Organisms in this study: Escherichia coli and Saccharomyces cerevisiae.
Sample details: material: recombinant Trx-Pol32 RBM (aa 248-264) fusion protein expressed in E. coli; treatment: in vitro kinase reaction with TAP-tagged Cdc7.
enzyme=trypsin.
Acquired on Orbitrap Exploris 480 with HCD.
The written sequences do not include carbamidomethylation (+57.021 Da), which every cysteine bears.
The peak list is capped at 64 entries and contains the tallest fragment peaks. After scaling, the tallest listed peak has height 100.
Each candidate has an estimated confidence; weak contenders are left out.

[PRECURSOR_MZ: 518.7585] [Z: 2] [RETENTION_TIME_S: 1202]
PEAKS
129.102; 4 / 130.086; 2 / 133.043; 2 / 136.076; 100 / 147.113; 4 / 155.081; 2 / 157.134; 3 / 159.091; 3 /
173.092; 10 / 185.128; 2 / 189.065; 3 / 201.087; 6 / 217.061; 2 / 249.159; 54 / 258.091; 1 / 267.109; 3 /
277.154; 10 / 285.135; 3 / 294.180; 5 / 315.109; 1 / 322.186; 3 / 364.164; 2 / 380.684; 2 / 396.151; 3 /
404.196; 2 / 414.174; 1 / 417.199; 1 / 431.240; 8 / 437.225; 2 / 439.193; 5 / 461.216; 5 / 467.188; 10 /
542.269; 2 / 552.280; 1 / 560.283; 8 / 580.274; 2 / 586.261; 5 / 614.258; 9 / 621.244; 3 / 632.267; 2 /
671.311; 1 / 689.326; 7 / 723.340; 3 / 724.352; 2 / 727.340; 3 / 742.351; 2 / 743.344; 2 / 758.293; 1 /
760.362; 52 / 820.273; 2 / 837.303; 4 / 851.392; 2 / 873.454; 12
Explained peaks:
136.076 → imm Y
249.159 → a2
760.362 → y6
873.454 → y7
467.188 → int AEEH
173.092 → int AE-CO
277.154 → b2
431.240 → y3
560.283 → y4
689.326 → y5
201.087 → int AE
294.180 → y2
147.113 → y1
129.102 → y1-H2O
267.109 → int EH
157.134 → int LA-CO
285.135 → int HF
396.151 → int EEH
437.225 → y7 2+
185.128 → int LA
542.269 → y4-H2O
130.086 → y1-NH3
742.351 → y6-H2O
380.684 → y6 2+
671.311 → y5-H2O
414.174 → int EHF
Likeliest peptide: YLAEEHFK (near certain, 99%)
Formula: C49H69N11O14
Calculated monoisotopic mass: 1035.5025 Da
Precursor error: -0.1 ppm
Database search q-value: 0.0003
From protein: Asparagine--tRNA ligase (asnS, P58694)
Protein's organism: Escherichia coli
Residues whose order the peaks leave open: none